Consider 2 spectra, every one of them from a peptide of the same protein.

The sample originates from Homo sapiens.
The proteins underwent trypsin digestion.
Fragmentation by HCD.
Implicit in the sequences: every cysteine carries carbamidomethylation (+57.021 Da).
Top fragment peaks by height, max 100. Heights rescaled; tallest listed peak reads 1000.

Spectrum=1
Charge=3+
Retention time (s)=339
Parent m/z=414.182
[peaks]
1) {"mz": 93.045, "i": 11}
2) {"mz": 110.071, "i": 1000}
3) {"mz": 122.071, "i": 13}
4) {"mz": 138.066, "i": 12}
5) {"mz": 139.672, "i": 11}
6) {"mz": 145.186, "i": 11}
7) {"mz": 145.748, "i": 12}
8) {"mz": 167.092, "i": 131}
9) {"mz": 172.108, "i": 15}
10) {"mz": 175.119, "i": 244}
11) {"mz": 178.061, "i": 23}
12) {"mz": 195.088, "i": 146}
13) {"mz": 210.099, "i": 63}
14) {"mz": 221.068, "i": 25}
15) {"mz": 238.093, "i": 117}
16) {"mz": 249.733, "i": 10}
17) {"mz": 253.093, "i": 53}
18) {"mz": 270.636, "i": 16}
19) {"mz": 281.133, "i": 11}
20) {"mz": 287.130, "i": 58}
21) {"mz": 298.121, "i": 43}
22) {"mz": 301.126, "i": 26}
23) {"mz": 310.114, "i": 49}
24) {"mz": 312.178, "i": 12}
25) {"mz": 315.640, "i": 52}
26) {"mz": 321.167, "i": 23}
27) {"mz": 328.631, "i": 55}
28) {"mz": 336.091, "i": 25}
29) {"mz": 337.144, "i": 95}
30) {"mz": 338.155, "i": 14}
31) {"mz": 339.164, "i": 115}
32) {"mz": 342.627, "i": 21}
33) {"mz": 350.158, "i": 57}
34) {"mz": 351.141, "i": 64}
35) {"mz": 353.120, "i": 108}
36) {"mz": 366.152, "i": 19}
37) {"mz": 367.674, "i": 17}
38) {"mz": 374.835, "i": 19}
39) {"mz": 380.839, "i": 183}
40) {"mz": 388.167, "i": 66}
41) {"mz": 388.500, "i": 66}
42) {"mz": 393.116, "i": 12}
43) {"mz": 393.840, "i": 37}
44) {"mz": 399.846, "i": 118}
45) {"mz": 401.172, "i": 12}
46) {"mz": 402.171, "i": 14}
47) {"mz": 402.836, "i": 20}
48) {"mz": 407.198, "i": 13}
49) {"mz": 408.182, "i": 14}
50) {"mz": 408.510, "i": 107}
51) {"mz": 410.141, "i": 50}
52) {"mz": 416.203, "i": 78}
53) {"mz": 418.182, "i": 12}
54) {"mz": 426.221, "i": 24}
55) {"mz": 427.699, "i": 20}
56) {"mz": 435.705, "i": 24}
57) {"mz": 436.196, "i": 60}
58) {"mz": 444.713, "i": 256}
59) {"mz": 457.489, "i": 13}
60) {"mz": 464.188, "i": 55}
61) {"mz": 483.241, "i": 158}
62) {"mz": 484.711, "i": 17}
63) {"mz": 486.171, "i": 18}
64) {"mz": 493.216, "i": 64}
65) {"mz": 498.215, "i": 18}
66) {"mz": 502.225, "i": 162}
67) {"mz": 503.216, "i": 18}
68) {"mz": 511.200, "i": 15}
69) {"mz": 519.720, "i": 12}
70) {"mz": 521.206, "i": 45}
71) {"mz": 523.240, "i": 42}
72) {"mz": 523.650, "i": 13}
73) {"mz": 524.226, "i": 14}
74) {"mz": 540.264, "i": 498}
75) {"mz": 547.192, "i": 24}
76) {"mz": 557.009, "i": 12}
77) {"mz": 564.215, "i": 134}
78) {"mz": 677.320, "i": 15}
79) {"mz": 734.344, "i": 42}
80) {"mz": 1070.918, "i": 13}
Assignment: [+43.0058]-GHDGPGHGGGGHR
Match confidence: almost certain
What each peak is: imm H (110.071), int GH-CO (167.092), y1 (175.119), int GH (195.088), a2 (210.099), b2 (238.093), int HD (253.093), y6^2 (270.636), int HDG (310.114), y2 (312.178), y7^2 (339.164), b7^2 (351.141), b3 (353.120), y8^2 (367.674), y12^3 (380.839), p-H2O^3 (408.182), p-NH3^3 (408.510), b4 (410.141), y9^2 (416.203), y4 (426.221), y10-NH3^2 (436.196), y10^2 (444.713), y5 (483.241), y11-H2O^2 (493.216), y11^2 (502.225), y6-NH3 (523.240), y6 (540.264), b6 (564.215), y7 (677.320), y8 (734.344)

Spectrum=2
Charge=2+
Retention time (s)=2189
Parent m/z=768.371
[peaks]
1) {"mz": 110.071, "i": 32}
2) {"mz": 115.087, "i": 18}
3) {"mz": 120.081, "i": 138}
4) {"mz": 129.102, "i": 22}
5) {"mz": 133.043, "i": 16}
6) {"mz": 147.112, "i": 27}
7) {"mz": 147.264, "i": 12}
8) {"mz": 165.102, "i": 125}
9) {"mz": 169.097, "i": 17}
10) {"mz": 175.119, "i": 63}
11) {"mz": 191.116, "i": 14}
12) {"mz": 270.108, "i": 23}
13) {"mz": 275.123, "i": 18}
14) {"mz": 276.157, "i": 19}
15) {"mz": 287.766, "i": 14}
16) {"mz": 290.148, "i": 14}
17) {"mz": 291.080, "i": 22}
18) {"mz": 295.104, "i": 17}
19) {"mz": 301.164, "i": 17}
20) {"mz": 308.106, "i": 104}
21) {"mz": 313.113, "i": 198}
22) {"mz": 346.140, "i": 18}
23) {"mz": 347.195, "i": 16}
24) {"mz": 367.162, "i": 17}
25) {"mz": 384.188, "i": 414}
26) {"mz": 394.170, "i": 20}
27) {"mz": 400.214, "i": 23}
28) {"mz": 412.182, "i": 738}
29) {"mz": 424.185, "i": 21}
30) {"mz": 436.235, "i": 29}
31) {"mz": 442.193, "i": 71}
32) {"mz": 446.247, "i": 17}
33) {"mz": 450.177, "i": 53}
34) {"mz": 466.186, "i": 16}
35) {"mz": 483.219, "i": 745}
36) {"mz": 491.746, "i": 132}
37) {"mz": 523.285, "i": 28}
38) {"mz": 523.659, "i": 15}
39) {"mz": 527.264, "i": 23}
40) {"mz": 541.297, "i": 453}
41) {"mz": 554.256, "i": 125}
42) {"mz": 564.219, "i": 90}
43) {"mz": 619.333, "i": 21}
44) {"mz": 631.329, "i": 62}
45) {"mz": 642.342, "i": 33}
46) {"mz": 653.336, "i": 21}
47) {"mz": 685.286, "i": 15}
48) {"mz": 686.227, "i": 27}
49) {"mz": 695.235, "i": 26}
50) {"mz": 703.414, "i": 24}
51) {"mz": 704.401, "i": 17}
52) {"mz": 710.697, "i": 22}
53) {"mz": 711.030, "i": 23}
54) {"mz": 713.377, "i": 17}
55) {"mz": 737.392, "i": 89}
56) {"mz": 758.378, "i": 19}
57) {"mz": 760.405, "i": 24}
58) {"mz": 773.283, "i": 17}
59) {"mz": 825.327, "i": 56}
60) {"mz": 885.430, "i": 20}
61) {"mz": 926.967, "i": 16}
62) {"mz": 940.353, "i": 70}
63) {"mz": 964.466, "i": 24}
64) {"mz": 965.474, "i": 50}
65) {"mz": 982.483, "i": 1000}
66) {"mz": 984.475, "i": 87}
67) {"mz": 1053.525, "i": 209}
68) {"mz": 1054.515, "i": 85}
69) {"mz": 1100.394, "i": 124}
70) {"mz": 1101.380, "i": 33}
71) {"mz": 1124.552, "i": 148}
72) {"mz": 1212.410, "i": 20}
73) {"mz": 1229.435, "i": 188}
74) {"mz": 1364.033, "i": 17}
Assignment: [-17.0265]-QSNVAAPGDATPPAEK
Match confidence: almost certain
What each peak is: y1-H2O (129.102), y1 (147.112), int AP (169.097), int PGD (270.108), y2 (276.157), b3-H2O (295.104), b3 (313.113), y3 (347.195), a4 (384.188), b4-H2O (394.170), b4 (412.182), int PGDAT (442.193), b5-NH3 (466.186), b5 (483.219), y10^2 (491.746), y5-H2O (523.285), y11^2 (527.264), y5 (541.297), b6 (554.256), y6 (642.342), y7 (713.377), y9 (885.430), y10-H2O (964.466), y10 (982.483), y11 (1053.525), y12 (1124.552)

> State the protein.
Serine/threonine-protein phosphatase 1 regulatory subunit 10 (PPP1R10, Q96QC0).

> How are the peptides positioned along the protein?
QSNVAAPGDATPPAEK (246-261), GHDGPGHGGGGHR (882-894).

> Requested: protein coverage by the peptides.
Sequence coverage: 29/940 residues, 3%.